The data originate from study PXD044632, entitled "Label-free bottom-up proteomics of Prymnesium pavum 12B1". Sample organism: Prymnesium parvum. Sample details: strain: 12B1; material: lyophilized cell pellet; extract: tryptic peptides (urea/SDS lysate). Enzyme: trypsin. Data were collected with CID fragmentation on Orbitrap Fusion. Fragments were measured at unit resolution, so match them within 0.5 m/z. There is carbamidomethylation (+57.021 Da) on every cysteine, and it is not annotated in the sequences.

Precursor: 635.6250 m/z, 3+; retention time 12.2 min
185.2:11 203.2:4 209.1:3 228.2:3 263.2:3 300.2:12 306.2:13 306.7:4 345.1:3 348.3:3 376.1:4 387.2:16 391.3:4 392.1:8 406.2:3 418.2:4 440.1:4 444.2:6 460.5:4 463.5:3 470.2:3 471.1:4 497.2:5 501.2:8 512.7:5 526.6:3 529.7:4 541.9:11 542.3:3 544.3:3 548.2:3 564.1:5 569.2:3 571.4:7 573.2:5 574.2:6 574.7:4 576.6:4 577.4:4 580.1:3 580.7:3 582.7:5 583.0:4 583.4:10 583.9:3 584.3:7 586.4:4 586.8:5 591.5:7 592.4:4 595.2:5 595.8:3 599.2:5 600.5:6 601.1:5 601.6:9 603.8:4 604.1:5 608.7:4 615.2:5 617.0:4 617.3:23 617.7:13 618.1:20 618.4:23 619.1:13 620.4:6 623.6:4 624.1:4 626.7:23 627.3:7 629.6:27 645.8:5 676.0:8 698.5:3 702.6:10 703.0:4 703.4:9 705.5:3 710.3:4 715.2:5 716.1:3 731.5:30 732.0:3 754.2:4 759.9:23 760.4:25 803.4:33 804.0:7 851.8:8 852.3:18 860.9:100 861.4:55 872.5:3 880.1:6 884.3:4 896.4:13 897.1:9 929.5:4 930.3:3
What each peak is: 861.4 y8, 731.5 y14 2+, 759.9 y15 2+, 803.4 y16 2+, 860.9 y17 2+, 896.4 y18 2+, 185.2 b2, 300.2 b3, 501.2 b6, 387.2 b4 or b9 2+
Sequence: LADSGGNTGDRGQTNAENK (prob. 0.99)
Modified residues: none
Chemical formula: C73H121N27O33
Bonds covered: 7 of 18
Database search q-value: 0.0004
Protein match: Uncharacterized protein (AB1Y20_015925, A0AB34JY43)
Location: 87-105
Stretches of unproven order: N7-R11, G12-K19